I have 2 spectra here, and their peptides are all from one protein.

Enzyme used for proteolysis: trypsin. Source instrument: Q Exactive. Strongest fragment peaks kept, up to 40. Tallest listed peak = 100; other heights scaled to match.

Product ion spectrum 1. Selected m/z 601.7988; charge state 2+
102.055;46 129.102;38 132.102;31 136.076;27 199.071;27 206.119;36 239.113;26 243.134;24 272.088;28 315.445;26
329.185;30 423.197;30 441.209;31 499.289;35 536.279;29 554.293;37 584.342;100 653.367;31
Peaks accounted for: y1 (132.10); b2 (239.11); b4 (441.21); b5 (554.29); b6 (653.37); y2-H2O (243.13); b4-H2O (423.20); b5-H2O (536.28); E immonium (102.06)
Candidate: THTTIVSDSEL
Reliability: 99%

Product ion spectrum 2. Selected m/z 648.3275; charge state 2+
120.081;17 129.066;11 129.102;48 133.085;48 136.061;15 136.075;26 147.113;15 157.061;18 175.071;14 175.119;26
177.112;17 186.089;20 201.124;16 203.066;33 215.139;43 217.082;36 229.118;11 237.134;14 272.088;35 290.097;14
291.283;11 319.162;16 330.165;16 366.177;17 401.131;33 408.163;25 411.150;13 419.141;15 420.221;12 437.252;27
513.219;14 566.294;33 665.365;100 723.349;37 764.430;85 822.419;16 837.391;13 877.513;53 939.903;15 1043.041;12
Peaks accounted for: y1 (175.12); y3 (437.25); y4 (566.29); y5 (665.37); y6 (764.43); y7 (877.51); b2 (203.07); b3 (290.10); b4 (419.14); y3-NH3 (420.22); b3-H2O (272.09); b4-H2O (401.13); a2 (175.07); int VE-CO (201.12); int SE (217.08); int VE (229.12); int SEL (330.17); Y immonium (136.08)
Candidate: SDSELVVEYVR
Reliability: 99%

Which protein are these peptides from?
Aspergillopepsin, putaitve (AFUA_7G01200, Q4WAG2, Aspergillus fumigatus).

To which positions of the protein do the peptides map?
THTTIVSDSEL (261-271), SDSELVVEYVR (267-277).

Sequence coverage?
17 of 277 residues (6%).